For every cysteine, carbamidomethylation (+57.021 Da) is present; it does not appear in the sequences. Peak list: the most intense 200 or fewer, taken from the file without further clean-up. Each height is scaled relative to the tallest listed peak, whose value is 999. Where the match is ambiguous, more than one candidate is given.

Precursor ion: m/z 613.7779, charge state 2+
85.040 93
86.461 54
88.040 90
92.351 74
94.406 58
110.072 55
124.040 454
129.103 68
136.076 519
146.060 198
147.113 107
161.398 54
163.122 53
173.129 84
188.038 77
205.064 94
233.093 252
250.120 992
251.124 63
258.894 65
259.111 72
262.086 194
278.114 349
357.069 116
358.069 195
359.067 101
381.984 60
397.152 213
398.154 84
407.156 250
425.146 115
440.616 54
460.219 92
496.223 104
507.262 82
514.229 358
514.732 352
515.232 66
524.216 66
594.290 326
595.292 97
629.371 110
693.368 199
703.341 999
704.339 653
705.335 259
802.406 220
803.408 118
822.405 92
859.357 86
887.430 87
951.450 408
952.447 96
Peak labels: 703.341 (y6), 802.406 (y7 +V), 205.064 (b2 +GM(+15.99)), 262.086 (b3 +G), 425.146 (b4 +Y), 524.216 (b5 +V), 460.219 (b5-CH4SO), 397.152 (a4), 496.223 (a5), 136.076 (immonium Y), 398.154 (a4 13C), 704.339 (y6 13C), 803.408 (y7 13C)
Hits:
  GM(+15.99)GYVPSENTR | 90%
Mods: oxidation on M2; Calculated monoisotopic mass: 1225.5397 Da; Explained intensity: 34%; Cleavages seen: 4 of 10; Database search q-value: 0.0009; Neutral mass: 1225.541 Da; Order not fixed by the main ion series: G1-M2, P6-R11

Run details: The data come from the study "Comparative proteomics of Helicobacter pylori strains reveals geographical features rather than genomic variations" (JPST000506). The sample: organism: Helicobacter pylori. The protein sample was treated with trypsin for digestion.